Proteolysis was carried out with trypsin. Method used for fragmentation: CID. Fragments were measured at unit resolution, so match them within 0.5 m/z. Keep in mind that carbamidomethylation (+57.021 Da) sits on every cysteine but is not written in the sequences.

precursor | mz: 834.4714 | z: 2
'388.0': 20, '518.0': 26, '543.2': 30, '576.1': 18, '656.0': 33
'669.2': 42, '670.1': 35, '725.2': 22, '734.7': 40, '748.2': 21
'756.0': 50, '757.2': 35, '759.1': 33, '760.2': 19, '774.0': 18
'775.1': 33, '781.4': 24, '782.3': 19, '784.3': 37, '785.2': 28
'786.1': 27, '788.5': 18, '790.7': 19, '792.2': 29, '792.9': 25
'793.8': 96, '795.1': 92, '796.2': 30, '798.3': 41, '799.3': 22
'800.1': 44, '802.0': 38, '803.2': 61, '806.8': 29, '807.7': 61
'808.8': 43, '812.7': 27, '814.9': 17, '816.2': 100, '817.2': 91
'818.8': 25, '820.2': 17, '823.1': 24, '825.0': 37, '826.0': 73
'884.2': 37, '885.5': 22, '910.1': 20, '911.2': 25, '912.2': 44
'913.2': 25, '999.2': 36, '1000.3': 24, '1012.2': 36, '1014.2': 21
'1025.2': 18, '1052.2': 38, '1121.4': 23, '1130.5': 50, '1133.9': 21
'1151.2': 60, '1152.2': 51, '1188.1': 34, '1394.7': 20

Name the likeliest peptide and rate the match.
- SDQVLLQQSPLALQK, probability 99%

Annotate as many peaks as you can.
* 756.0 = y7
* 912.2 = b8
* 669.2 = y6
* 825.0 = precursor-H2O²⁺
* 884.2 = y8
* 999.2 = b9
* 1012.2 = y9
* 656.0 = b6
* 913.2 = b8 isotope
* 1000.3 = b9 isotope
* 388.0 = y3
* 790.7 = y14²⁺

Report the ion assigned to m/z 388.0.
The annotation at m/z 388.0 is y3, which stands for the last 3 residues (LQK), charge 1+.

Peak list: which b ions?
b6, b8 and b9.

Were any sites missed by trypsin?
No site was missed.

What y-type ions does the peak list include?
y3, y6, y7, y8, y9 and y14.